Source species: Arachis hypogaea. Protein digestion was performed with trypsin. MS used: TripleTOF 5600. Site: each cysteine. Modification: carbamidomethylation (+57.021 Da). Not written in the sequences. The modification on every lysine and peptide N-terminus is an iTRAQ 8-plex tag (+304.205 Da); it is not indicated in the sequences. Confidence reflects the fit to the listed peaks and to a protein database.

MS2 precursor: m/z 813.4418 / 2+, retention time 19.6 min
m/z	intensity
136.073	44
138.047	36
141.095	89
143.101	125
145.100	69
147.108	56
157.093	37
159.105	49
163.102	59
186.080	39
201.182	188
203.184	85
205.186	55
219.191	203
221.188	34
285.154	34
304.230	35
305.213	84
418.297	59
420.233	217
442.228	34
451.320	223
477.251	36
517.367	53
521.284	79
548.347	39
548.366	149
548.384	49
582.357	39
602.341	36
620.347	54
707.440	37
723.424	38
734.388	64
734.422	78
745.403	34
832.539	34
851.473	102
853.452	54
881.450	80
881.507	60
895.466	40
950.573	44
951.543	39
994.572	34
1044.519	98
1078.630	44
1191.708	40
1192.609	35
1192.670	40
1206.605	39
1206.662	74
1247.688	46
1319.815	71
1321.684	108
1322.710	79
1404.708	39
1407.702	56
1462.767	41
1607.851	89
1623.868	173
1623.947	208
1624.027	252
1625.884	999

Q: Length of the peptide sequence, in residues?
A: It contains 8 residues.

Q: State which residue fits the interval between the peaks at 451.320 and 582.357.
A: It works out to 131.037, which fits methionine (M) (residue mass 131.040).

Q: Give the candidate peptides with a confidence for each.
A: DTVNFYMK (99%)

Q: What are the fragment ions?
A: 136.073: Y immonium | 420.233: b1 | 451.320: y1 | 521.284: b2 | 582.357: y2 | 602.341: b3-H2O | 620.347: b3 | 734.388: b4 | 745.403: y3 | 881.450: b5 | 1044.519: b6 | 1206.662: y7

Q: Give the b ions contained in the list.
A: b1, b2, b3, b4, b5 and b6.

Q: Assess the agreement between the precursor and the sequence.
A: Since the calculated m/z is 813.4445, the error works out to -3.3 ppm.

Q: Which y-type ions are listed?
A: y1, y2, y3 and y7.

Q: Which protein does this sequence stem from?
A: Amine oxidase (Ahy_B08g090339, A0A444Y056), residues 240 to 247 (not unique: other genes encoding it, 1).